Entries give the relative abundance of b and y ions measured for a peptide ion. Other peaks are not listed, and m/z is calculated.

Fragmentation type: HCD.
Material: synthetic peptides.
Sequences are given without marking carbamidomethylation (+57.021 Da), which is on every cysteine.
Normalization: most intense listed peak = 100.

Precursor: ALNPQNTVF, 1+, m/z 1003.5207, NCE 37
166.086 6 y1
185.128 91 b2
265.155 16 y2
299.171 100 b3
396.224 12 b4
524.283 10 b5
608.304 7 y5
638.326 2 b6
705.357 13 y6
739.373 4 b7

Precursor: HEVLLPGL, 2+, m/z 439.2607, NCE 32
132.102 33 y1
189.123 6 y2
267.109 48 b2
286.176 100 y3
366.177 51 b3
399.260 1 y4
479.261 82 b4
592.345 46 b5
746.420 4 b7

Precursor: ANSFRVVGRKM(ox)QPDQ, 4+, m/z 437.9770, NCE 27
147.076 35 y1
186.087 12 b2
262.103 2 y2
273.119 1 b3
359.156 8 y3
443.907 4 y11+++
488.237 6 y8++
492.930 9 y12+++
496.602 2 b13+++
521.940 97 y13+++
534.944 10 b14+++
537.772 3 y9++
559.955 100 y14+++
587.306 4 y10++
665.356 2 y11++
695.872 2 b12++

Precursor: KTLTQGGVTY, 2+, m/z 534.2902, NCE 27
182.081 88 y1
230.150 3 b2
283.129 100 y2
286.674 1 b5++
343.234 6 b3
343.695 3 b7++
382.197 1 y3
393.229 3 b8++
443.753 33 b9++
496.240 3 y5
572.340 7 b5
624.299 3 y6
629.362 3 b6
686.383 14 b7
725.346 3 y7
785.452 79 b8
838.430 1 y8
886.499 51 b9

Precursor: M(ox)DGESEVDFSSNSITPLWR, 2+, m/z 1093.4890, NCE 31
175.119 17 y1
263.070 34 b2
320.091 15 b3
361.198 11 y2
449.134 26 b4
474.282 4 y3
536.166 5 b5
571.335 100 y4
665.208 9 b6
672.383 53 y5
764.277 8 b7
785.467 11 y6
872.499 20 y7
879.304 9 b8
986.542 19 y8
1073.574 32 y9
1113.404 3 b10
1160.606 56 y10
1307.674 40 y11
1422.701 69 y12
1521.770 32 y13
1650.812 12 y14
1737.844 15 y15